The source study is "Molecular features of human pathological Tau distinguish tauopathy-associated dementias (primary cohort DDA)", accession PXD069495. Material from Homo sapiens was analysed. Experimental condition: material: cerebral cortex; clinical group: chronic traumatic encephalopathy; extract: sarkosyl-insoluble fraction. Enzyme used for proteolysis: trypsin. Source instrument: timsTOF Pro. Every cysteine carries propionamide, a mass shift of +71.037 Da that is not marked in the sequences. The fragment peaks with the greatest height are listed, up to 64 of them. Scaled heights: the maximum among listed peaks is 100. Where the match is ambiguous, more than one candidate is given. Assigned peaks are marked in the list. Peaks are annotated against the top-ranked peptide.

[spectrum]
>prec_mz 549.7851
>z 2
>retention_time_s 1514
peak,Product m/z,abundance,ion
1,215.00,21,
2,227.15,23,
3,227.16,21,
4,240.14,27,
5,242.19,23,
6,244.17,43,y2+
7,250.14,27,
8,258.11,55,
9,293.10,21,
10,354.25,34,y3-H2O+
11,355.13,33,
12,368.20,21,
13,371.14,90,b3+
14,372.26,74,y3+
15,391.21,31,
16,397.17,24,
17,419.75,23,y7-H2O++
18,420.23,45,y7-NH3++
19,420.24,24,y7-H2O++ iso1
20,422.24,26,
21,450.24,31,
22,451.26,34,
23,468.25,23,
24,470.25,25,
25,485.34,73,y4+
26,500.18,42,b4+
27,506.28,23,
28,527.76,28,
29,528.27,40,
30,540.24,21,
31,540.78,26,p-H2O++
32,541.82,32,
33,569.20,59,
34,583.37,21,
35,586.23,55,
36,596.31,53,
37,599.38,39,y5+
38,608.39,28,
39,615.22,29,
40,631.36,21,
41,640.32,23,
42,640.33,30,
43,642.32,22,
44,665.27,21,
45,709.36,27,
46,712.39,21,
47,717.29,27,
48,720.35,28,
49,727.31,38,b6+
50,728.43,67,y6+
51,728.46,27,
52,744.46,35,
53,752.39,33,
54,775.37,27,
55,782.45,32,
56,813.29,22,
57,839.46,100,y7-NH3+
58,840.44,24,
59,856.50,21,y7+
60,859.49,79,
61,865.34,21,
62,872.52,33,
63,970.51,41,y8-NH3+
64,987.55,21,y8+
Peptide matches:
#1 [Gln->pyro-Glu]-QMQENLKPK	0.99
Modified residues: cyclisation to pyroglutamate on the N-terminus
Protein: Protein-tyrosine kinase 2-beta (PTK2B, Q14289)
Protein positions: 217-225
Organism: Homo sapiens